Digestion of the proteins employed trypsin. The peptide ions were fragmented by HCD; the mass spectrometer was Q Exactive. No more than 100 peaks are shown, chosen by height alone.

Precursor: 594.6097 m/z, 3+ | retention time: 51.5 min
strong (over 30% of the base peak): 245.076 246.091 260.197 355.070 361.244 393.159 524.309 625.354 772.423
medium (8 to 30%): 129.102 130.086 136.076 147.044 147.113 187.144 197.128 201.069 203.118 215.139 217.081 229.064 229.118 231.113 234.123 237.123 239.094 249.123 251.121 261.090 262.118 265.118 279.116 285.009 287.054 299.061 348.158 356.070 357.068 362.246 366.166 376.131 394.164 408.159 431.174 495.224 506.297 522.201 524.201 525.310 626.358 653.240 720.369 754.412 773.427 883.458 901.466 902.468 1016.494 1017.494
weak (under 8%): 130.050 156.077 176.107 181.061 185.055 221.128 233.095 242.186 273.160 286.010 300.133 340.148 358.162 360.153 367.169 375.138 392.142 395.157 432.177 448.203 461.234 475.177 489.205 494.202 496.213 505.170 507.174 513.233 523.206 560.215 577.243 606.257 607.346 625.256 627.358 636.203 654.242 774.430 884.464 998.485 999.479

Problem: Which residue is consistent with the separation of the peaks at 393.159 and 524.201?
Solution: The interval measures 131.042 and matches methionine (M), residue mass 131.040.

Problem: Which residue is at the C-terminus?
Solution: Lysine [K].

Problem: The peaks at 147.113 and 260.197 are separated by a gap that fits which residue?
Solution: The step is 113.084; leucine or isoleucine (L/I) has residue mass 113.084 and matches it.

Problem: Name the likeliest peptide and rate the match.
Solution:
1. MNFMEIDEFTYTLK - very strong, 99%

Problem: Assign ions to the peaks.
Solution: 129.102 [y1-H2O] | 130.086 [y1-NH3] | 136.076 [imm. Y] | 147.113 [y1] | 187.144 [int(TL-CO)] | 197.128 [int(TL-H2O)] | 215.139 [int(TL)] | 217.081 [int(DE-CO)] | 221.128 [int(FT-CO)] | 229.064 [b2-NH3] | 229.118 [int(ID)] | 231.113 [int(FT-H2O)] | 233.095 [int(ME-CO)] | 234.123 [int(NF-CO)] | 237.123 [int(TY-CO)] | 242.186 [y2-H2O] | 245.076 [int(DE)] | 246.091 [b2] | 249.123 [int(FT)] | 251.121 [int(FM-CO)] | 260.197 [y2] | 261.090 [int(ME)] | 262.118 [int(NF)] | 265.118 [int(TY)] | 279.116 [int(FM)] | 340.148 [int(EID-H2O)] | 348.158 [int(TYT-H2O)] | 358.162 [int(EID)] | 361.244 [y3] | 362.246 [y3 isotope] | 366.166 [int(TYT)] | 367.169 [int(TYT) isotope] | 376.131 [b3-NH3] | 392.142 [int(DEF)] | 393.159 [b3] | 394.164 [b3 isotope] | 408.159 [int(FME)] | 489.205 [int(MEID)] | 506.297 [y4-H2O] | 507.174 [b4-NH3] | 513.233 [int(FTYT)] | 522.201 [int(NFME)] | 523.206 [int(NFME) isotope] | 524.201 [b4] | 524.309 [y4] | 525.310 [y4 isotope] | 607.346 [y5-H2O] | 625.354 [y5] | 626.358 [y5 isotope] | 627.358 [y5 2nd isotope] | 653.240 [b5] | 654.242 [b5 isotope] | 754.412 [y6-H2O] | 772.423 [y6] | 773.427 [y6 isotope] | 774.430 [y6 2nd isotope] | 883.458 [y7-H2O] | 884.464 [y7-H2O isotope] | 901.466 [y7] | 902.468 [y7 isotope] | 998.485 [y8-H2O] | 1016.494 [y8] | 1017.494 [y8 isotope]

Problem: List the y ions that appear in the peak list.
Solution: y1, y2, y3, y4, y5, y6, y7 and y8.

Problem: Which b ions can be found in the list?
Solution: b2, b3, b4 and b5.

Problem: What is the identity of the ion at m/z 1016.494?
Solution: m/z: 1016.494 | Ion: y8 | Description: the last 8 residues (DEFTYTLK), charge 1+

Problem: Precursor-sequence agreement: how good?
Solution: The deviation from the calculated m/z of 594.6090 is +1.2 ppm.